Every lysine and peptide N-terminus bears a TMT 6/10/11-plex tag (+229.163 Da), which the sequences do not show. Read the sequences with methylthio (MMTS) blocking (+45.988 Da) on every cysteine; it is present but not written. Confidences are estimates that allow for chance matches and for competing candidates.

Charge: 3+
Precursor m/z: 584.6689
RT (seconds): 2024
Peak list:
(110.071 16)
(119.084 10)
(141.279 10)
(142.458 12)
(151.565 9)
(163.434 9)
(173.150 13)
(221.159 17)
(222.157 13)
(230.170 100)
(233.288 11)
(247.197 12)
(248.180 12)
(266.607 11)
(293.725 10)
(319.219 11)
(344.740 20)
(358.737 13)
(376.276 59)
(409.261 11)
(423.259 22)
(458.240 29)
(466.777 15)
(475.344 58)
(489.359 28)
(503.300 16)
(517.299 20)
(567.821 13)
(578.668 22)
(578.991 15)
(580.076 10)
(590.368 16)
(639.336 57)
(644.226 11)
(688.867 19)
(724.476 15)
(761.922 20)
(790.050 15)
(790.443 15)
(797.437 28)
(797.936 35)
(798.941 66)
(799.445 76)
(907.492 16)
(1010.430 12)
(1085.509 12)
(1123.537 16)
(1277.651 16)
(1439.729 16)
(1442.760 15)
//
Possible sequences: {"KEESTEDVK": "good"}
Formula: C67[13C]12H133N14[15N]3O26; Calculated monoisotopic mass: 1750.9921 Da; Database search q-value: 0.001; Source protein: peptidylprolyl isomerase (FKBP7, G1TZ31); Precursor neutral mass: 1750.985 Da; Stretches of unproven order: K1-E2
Fragment ions: 230.170: tag ion | 376.276: y(1) | 475.344: y(2) | 639.336: b(7)(2+) | 578.668: parent-H2O(3+) | 423.259: b(3)(2+) | 517.299: b(5)(2+) | 688.867: b(8)(2+) | 590.368: y(3) | 1277.651: b(7) | 907.492: y(6) | 578.991: parent-NH3(3+) | 466.777: b(4)(2+) | 358.737: b(2)(2+)

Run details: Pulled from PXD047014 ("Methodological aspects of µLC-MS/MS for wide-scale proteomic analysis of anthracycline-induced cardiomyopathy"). Source species: Oryctolagus cuniculus. Sample details: strain: New Zealand White; material: left ventricular myocardium; tmt channels: daunorubicin-treated and saline control, 3 animals each. Proteins were digested with trypsin. Fragment spectra were generated by HCD and measured on Q Exactive.